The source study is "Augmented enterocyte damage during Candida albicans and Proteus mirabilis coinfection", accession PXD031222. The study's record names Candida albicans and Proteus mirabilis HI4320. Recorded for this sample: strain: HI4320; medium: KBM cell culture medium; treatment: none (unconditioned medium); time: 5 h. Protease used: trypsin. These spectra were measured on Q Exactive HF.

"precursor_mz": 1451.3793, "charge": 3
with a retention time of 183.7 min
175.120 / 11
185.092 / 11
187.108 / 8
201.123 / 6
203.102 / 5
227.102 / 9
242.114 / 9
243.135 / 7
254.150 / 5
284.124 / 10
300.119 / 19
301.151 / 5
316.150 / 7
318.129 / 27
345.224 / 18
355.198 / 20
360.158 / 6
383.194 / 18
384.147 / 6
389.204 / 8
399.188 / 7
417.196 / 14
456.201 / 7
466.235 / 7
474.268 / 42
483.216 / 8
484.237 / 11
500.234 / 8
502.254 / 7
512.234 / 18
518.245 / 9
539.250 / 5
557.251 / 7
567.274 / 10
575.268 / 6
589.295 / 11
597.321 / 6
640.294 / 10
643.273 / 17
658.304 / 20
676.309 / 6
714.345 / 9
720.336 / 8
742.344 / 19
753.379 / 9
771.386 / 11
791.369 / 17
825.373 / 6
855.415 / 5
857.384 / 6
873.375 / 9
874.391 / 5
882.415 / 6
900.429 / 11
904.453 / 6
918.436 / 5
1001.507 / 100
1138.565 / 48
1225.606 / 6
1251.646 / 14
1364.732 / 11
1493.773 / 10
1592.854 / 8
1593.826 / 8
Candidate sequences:
- TTDVTGTIELPEGVEMVM[Oxidation]PGDNVNMIVELIHPIAMDEGLR - 0.45
- TTDVTGTIELPEGVEMVMPGDNVNM[Oxidation]IVELIHPIAMDEGLR - 0.30
- TTDVTGTIELPEGVEM[Oxidation]VMPGDNVNMIVELIHPIAMDEGLR - 0.25
Protein: Elongation factor Tu (tufB, B4F1I0)
Protein positions: 335-374
Taxon: Proteus mirabilis
Neutral mass: 4351.116 Da
Assignments (top candidate):
y1+ 175.120
y3+ 345.224
y4+ 474.268
y5+ 589.295
y6+ 720.336
y7+ 791.369
y8+ 904.453
y9+ 1001.507
y10+ 1138.565
y11+ 1251.646
y12+ 1364.732
y13+ 1493.773
y14+ 1592.854
b2+ 203.102
b3+ 318.129
b4+ 417.196
b5+ 518.245
b6+ 575.268
b7+ 676.309
b9+ 918.436
b2-H2O+ 185.092
b3-H2O+ 300.119
b4-H2O+ 399.188
b5-H2O+ 500.234
b6-H2O+ 557.251
b7-H2O+ 658.304
b8-H2O+ 771.386
b9-H2O+ 900.429
a4+ 389.204
int(VT) 201.123
int(PE) 227.102
int(IE) 243.135
int(PEG) 284.124
int(TDV) 316.150
int(VEM) 360.158
int(PEGV) 383.194
int(PGDN) 384.147
int(PGDNV) 483.216
int(PEGVE) 512.234
int(PEGVEM) 643.273